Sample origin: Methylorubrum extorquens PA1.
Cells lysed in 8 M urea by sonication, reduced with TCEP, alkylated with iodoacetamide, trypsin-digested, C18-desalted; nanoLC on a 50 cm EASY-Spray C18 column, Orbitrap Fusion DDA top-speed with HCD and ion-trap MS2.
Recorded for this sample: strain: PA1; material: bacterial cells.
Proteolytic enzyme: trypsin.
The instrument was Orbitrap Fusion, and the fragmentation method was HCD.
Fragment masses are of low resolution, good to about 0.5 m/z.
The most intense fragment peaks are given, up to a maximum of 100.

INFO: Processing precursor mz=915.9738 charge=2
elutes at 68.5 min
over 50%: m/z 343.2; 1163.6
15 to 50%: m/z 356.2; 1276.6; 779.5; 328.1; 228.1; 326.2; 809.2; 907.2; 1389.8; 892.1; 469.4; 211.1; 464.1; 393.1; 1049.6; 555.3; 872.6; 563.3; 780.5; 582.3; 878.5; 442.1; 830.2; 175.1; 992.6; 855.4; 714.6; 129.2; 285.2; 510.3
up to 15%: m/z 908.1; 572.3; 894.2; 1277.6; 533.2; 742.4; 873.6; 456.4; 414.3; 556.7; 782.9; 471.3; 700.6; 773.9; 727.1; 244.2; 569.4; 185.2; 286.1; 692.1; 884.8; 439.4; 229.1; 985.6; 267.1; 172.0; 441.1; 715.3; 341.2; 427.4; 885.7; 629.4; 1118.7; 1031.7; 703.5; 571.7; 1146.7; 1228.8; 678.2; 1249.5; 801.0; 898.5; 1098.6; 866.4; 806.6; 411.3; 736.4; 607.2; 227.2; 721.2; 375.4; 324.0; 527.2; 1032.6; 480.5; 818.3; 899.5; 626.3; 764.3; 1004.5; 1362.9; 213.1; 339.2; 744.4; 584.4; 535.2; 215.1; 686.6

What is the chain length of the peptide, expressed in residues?
A total of 17 residues.

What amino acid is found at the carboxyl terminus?
The residue is arginine (R).

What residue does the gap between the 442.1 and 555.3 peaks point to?
The gap amounts to 113.2; the matching residue is leucine or isoleucine (L/I) at residue mass 113.1.

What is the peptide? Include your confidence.
VQDVLLNGNVSEVASMR
Conf.: 0.99

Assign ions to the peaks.
y1 (175.1); y3 (393.1); y4 (464.1); y5 (563.3); y7 (779.5); y8 (878.5); y9 (992.6); y10 (1049.6); y11 (1163.6); y11(2+) (582.3); y12 (1276.6); y13 (1389.8); y16(2+) (866.4); b2 (228.1); b3 (343.2); b4 (442.1); b5 (555.3); y13-H2O(2+) (686.6); b2-NH3 (211.1); b3-NH3 (326.2); b7-H2O (764.3); a4 (414.3); precursor-H2O(2+) (907.2); y7 iso1 (780.5); y12 iso1 (1277.6)

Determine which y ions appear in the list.
y1, y3, y4, y5, y7, y8, y9, y10, y11, y12, y13 and y16.